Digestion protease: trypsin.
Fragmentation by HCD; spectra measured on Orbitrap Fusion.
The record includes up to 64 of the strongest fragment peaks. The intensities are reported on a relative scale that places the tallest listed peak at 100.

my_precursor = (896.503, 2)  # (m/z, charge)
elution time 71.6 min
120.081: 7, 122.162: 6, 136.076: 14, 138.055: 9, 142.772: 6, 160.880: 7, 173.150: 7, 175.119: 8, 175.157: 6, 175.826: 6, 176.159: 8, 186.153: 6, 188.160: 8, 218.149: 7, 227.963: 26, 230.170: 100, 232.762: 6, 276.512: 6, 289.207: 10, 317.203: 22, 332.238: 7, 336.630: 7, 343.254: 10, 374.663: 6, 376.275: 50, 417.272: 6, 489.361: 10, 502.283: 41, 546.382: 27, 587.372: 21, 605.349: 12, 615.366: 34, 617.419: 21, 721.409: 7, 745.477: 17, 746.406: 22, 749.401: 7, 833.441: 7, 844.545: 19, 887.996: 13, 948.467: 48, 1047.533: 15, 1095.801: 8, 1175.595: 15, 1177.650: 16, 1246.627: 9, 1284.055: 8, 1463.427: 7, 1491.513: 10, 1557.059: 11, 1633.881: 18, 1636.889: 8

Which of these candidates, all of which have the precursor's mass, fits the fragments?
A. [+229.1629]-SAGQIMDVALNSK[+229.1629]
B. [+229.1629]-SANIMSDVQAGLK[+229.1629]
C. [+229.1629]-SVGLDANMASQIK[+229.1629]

B, i.e. [+229.1629]-SANIMSDVQAGLK[+229.1629]. How many b and y ions does each candidate match? 2 for A, 16 for B and 5 for C.

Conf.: confident
What each peak is: 230.17 [cleaved tag], 376.28 [y1], 948.47 [b7], 502.28 [b3], 615.37 [b4], 546.38 [y3], 746.41 [b5], 317.20 [b1], 617.42 [y4], 587.37 [a4], 844.55 [y6], 745.48 [y5], 1177.65 [y9], 1047.53 [b8], 1175.60 [b9], 888.00 [parent-NH3^2], 289.21 [a1], 489.36 [y2], 1246.63 [b10], 833.44 [b6]